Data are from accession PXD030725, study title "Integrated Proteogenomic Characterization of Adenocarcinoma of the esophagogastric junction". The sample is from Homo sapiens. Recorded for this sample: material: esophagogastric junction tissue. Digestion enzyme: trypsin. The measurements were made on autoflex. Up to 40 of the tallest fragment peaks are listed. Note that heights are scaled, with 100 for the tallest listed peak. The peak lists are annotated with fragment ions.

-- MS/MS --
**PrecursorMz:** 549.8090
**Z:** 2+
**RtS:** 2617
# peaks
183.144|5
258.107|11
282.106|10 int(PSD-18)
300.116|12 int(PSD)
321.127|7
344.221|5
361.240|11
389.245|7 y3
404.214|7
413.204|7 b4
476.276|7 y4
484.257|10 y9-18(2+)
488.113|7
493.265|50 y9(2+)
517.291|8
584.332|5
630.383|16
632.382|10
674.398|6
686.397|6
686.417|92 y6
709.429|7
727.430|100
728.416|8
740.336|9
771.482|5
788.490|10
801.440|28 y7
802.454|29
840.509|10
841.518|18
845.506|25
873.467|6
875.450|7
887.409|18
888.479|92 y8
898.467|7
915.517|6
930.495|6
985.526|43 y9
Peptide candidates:
1. LPSDPISTLR [0.99]
Elemental formula: C48H83N13O16 | Precursor error: -4.2 ppm | Intensity explained: 49% | Bond coverage: 6 of 9 | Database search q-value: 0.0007